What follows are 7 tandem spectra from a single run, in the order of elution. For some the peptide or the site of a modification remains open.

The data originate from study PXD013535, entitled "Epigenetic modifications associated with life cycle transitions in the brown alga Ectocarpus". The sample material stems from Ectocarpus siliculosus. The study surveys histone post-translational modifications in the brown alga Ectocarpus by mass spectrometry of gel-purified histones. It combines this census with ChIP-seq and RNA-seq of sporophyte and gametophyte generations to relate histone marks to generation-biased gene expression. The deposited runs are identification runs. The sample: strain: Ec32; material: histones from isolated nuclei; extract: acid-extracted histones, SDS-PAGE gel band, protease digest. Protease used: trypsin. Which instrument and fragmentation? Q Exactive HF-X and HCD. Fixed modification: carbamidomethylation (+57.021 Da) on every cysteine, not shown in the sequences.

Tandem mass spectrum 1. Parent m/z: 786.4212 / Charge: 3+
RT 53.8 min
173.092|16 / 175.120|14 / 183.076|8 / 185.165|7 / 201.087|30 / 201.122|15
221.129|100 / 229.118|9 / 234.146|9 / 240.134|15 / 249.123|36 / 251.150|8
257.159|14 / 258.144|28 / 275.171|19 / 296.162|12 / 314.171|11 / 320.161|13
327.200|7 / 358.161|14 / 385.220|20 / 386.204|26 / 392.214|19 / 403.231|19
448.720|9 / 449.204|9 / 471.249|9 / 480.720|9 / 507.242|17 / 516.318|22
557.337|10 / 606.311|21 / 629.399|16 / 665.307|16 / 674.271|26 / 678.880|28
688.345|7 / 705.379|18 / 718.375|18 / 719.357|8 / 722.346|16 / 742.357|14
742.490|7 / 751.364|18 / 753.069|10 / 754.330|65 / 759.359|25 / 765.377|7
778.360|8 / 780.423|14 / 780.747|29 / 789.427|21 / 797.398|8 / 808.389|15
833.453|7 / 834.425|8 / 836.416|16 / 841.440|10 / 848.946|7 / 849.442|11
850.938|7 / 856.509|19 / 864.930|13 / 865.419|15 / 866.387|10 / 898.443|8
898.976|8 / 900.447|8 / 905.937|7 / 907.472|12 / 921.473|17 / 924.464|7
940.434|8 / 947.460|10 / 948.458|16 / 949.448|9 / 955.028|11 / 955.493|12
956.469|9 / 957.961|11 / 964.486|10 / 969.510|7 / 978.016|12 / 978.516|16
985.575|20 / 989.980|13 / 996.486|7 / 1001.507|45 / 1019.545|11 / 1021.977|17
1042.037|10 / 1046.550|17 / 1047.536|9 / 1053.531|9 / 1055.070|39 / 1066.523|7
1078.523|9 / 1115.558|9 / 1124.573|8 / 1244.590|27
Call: TFAELRAPDGGEKENLLIQQK [confident, 99%]
Matched peaks: a2 221.129 | b2 249.123 | y2-H2O 257.159 | y2-NH3 258.144 | y2 275.171 | b3 320.161 | y3-H2O 385.220 | y3-NH3 386.204 | y3 403.231 | b4 449.204 | y4 516.318 | y9^2 557.337 | y5 629.399 | y12^2 678.880 | b14-H2O^2 742.357 | y6 742.490 | b14^2 751.364 | prec-H2O^3 780.423 | prec-NH3^3 780.747 | b7 789.427 | b15^2 808.389 | b16^2 864.930 | b17^2 921.473 | y17^2 955.028 | b18-NH3^2 969.510 | b18^2 978.016 | b18^2 13C 978.516 | y8 985.575 | b9 1001.507 | y18^2 1019.545 | b19^2 1042.037 | y19-NH3^2 1046.550 | y19^2 1055.070 | b11 1115.558 | b12 1244.590
Another precursor seems to contribute: EALM(ox)TTVHAM(ox)TATQMVVDGTSK/3 at m/z 785.37, with b2 201.087 | y2 234.146 | b3 314.171 | y4 392.214 | y5 507.242 | y6 606.311 | y7 705.379 | y8 836.416

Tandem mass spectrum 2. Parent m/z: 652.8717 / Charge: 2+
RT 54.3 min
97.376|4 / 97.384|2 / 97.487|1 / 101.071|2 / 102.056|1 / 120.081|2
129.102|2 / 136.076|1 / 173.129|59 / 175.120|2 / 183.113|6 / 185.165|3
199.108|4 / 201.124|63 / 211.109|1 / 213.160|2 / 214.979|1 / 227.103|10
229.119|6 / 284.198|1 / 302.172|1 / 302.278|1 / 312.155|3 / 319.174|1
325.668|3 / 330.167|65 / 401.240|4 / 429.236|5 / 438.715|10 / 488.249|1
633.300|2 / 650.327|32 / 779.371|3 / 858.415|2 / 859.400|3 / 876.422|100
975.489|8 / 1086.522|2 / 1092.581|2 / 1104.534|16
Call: IVALNSHYFLK [tentative, 60%]; alternatively another sequence or form [tentative, 40%]
Matched peaks: immonium F 120.081 | y1-H2O 129.102 | immonium Y 136.076 | a2 185.165 | b2 213.160 | b3 284.198 | y9 1092.581
Another precursor seems to contribute: TVEVPEPSFGSR/2 at m/z 652.83, with y1 175.120 | b2 201.124 | y3 319.174 | b3 330.167 | b4 429.236 | y6 650.327 | y7 779.371 | y8 876.422 | y9 975.489 | y10 1104.534

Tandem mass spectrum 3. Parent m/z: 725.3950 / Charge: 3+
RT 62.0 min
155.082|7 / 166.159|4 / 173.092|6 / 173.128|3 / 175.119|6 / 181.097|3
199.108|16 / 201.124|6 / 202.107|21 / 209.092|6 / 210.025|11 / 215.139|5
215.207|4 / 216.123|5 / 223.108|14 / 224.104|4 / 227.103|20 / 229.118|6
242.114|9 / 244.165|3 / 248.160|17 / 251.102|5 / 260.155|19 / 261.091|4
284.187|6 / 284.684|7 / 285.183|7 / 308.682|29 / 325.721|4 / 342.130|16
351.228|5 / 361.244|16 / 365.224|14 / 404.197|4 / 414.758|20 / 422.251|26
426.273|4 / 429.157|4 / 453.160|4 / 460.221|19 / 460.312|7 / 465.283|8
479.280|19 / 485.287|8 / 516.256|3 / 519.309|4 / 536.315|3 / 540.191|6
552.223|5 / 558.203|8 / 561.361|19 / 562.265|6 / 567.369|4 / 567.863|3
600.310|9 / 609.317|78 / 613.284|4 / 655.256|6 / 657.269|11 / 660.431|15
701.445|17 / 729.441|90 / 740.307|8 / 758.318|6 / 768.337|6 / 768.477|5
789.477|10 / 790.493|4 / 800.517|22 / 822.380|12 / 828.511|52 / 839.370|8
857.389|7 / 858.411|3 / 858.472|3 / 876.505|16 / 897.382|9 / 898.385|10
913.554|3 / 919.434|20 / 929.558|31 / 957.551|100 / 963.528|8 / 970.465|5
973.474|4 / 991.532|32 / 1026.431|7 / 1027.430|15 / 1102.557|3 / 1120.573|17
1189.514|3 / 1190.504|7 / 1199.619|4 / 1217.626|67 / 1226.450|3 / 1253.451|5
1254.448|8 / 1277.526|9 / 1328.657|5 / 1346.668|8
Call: RPPAPPLVEPEDSEVTVLTK [confident, 99%]
Matched peaks: internal VT-CO 173.128 | internal EP-CO 199.108 | internal VT 201.124 | internal EP-H2O 209.092 | internal LT 215.139 | internal EP 227.103 | internal VE 229.118 | y2 248.160 | b5^2 260.155 | b6^2 308.682 | internal PED 342.130 | y3 361.244 | b7^2 365.224 | b8^2 414.758 | b4 422.251 | y4 460.312 | b9^2 479.280 | b5 519.309 | internal PEDSE 558.203 | y5 561.361 | y11-H2O^2 600.310 | y11^2 609.317 | internal PEDSEV 657.269 | y6 660.431 | a7 701.445 | b7 729.441 | y7 789.477 | a8 800.517 | b8 828.511 | y8 876.505 | a9 929.558 | b9 957.551 | y9 991.532 | y10-H2O 1102.557 | y10 1120.573 | y11-H2O 1199.619 | y11 1217.626 | y12-H2O 1328.657 | y12 1346.668

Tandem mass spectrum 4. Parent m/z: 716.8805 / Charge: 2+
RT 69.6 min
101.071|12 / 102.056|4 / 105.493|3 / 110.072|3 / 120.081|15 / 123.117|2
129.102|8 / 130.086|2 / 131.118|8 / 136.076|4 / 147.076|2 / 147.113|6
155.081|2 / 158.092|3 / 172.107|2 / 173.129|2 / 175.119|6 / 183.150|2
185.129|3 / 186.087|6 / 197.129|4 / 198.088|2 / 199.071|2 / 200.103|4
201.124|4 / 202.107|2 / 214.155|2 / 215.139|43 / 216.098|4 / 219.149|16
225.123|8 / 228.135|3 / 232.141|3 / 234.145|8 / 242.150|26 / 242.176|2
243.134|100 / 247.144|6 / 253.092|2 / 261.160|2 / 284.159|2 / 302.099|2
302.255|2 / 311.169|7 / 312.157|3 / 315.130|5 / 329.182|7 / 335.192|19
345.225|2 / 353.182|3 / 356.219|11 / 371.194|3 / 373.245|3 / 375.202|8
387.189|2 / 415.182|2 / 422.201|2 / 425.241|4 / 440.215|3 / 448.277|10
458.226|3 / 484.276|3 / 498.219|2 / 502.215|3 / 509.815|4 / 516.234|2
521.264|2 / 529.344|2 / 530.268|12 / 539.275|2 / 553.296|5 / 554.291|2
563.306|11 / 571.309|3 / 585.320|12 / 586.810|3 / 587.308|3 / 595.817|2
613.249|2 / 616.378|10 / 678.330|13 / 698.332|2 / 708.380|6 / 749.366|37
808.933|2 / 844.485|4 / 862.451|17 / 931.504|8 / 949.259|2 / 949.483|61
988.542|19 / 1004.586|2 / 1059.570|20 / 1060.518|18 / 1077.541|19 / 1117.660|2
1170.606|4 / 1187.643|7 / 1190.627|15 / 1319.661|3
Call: LEIQSIADDITSK [confident, 99%]
Matched peaks: immonium Q 101.071 | immonium E 102.056 | y1-H2O 129.102 | y1-NH3 130.086 | y1 147.113 | internal SI-CO 173.129 | internal IA 185.129 | internal QS-H2O 198.088 | internal SI 201.124 | internal IQ-CO 214.155 | a2 215.139 | internal QS 216.098 | b2-H2O 225.123 | y2 234.145 | internal IQ 242.150 | b2 243.134 | internal ADD 302.099 | internal IQS-H2O 311.169 | internal IQS 329.182 | y3 335.192 | internal EIQ-H2O 353.182 | b3 356.219 | internal EIQ 371.194 | internal SIAD 387.189 | internal IADD 415.182 | y4 448.277 | internal EIQS 458.226 | b4 484.276 | y10-H2O^2 530.268 | y10^2 539.275 | b5-H2O 553.296 | y5 563.306 | b5 571.309 | y11-H2O^2 586.810 | y11-NH3^2 587.308 | y11^2 595.817 | y6 678.330 | y7 749.366 | y8 862.451 | y9 949.483 | y10-NH3 1060.518 | y10 1077.541 | y11 1190.627 | y12 1319.661
Another precursor seems to contribute: FVQAGSEVSALLGR/2 at m/z 717.39, with y1 175.119 | y2 232.141 | b2 247.144 | y3 345.225 | b3 375.202 | y5 529.344 | y6 616.378 | y8 844.485 | y10 988.542 | y12 1187.643

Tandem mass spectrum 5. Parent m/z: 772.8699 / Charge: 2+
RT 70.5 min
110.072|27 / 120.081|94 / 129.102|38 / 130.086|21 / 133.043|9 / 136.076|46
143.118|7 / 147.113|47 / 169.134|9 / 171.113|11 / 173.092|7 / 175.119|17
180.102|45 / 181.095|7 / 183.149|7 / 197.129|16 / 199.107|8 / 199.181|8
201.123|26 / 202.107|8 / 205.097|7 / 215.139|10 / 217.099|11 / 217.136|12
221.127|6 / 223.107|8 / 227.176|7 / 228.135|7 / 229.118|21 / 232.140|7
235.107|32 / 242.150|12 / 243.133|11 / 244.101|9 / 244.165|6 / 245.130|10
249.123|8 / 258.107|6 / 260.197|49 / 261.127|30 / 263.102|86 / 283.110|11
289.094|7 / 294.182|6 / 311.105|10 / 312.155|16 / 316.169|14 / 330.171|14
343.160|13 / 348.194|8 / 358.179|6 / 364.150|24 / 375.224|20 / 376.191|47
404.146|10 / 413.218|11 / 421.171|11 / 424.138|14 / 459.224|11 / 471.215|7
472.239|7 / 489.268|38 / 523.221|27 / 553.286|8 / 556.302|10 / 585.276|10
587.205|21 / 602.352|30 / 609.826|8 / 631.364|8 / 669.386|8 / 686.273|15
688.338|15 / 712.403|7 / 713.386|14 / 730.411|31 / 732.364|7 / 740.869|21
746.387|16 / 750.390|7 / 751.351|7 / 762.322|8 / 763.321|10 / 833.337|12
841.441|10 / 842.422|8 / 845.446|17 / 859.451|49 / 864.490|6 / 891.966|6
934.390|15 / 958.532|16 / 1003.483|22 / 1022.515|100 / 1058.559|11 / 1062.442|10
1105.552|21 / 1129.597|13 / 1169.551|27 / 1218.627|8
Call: FDLM(ox)YEQLNDLK [confident, 99%]
Matched peaks: immonium F 120.081 | y1-H2O 129.102 | y1-NH3 130.086 | immonium Y 136.076 | y1 147.113 | internal DL-CO 201.123 | internal LN 228.135 | internal DL 229.118 | a2 235.107 | internal QL 242.150 | internal EQ 258.107 | y2 260.197 | internal LM(ox) 261.127 | b2 263.102 | internal M(ox)Y-CO 283.110 | internal M(ox)Y 311.105 | internal LND 343.160 | a3 348.194 | b3-H2O 358.179 | y3 375.224 | b3 376.191 | internal YEQ 421.171 | b4-CH4SO 459.224 | y4-NH3 472.239 | y4 489.268 | b4 523.221 | y9^2 585.276 | y5 602.352 | y6-H2O 712.403 | y6-NH3 713.386 | y6 730.411 | prec-CH4SO^2 740.869 | y7-H2O 841.441 | y7-NH3 842.422 | y7 859.451 | y8 1022.515 | y9-CH4SO 1105.552 | y9 1169.551

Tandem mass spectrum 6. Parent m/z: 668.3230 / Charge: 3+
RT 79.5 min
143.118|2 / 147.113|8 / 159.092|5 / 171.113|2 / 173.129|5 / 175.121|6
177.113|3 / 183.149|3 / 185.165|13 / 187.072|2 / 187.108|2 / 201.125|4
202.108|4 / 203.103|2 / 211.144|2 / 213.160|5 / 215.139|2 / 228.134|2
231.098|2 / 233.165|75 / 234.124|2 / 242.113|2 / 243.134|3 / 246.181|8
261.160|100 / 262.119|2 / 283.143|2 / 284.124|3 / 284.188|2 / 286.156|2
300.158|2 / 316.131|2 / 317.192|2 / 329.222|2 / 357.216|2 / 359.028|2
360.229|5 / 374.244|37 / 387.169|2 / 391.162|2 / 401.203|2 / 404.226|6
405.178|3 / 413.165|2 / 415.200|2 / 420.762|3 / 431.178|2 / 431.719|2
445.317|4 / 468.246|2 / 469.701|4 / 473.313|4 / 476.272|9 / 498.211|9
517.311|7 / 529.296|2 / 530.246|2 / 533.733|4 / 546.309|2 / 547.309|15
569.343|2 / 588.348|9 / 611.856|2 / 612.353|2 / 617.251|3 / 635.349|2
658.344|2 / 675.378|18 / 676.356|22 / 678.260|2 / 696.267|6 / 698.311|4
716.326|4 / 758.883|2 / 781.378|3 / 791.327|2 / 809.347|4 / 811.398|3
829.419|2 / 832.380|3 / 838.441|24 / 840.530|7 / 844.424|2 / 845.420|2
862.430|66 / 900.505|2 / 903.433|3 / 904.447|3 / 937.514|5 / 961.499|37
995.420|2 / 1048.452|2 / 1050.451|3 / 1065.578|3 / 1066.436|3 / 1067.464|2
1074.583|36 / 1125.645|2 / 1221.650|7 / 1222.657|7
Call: M(ox)TM(ox)QTALEGAVYSALSAAR [fairly confident, 90%]
Matched peaks: y1 175.121 | y3 317.192 | y4 404.226 | y5 517.311 | y6 588.348 | y7-NH3 658.344 | y7 675.378 | b6-H2O 678.260 | b6 696.267 | b7-H2O 791.327 | b7 809.347 | y8 838.441 | y9 937.514 | b9 995.420 | b10-H2O 1048.452 | y11 1065.578 | b10 1066.436
Another precursor seems to contribute: IFLVWEATEVK/2 at m/z 667.87, with y1 147.113 | y2 246.181 | b2 261.160 | b3 374.244 | b4 473.313 | y4 476.272 | y5 547.309 | y6 676.356 | y7 862.430 | y8 961.499 | y9 1074.583 | y10 1221.650

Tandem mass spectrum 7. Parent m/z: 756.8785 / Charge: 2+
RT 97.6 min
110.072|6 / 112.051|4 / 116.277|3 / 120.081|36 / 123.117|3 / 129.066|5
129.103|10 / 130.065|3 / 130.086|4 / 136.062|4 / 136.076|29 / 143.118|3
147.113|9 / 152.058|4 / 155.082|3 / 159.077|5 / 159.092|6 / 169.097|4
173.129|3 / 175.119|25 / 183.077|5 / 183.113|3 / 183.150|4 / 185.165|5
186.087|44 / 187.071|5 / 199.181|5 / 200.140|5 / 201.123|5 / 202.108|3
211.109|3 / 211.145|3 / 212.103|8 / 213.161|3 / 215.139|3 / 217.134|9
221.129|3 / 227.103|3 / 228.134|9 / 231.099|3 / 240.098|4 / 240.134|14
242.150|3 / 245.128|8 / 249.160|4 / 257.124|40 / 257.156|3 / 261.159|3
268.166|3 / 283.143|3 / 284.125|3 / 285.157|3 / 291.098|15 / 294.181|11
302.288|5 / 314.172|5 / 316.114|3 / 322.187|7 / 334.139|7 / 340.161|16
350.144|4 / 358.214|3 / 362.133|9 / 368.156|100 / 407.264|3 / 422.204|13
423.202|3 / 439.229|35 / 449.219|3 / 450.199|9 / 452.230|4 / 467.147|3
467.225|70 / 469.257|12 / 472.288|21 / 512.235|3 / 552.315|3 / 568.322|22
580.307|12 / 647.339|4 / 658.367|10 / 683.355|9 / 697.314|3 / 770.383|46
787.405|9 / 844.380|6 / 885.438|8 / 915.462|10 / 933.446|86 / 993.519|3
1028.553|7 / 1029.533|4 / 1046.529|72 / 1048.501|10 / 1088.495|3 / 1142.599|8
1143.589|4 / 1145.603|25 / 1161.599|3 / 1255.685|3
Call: (pyro)-QAGQVLYSDVFFR [confident, 99%]
Matched peaks: immonium F 120.081 | internal AG 129.066 | immonium Y 136.076 | a2 155.082 | y1 175.119 | b2 183.077 | internal VL-CO 185.165 | internal GQ 186.087 | internal QV-CO 200.140 | a3 212.103 | internal VL 213.161 | internal QV 228.134 | b3 240.098 | internal AGQ 257.124 | internal GQV 285.157 | y2 322.187 | a4 340.161 | b4-H2O 350.144 | b4 368.156 | a5 439.229 | b5-H2O 449.219 | b5-NH3 450.199 | y3-NH3 452.230 | b5 467.225 | y3 469.257 | a6 552.315 | y4 568.322 | b6 580.307 | y5 683.355 | y6 770.383 | y7 933.446 | y8 1046.529 | y9 1145.603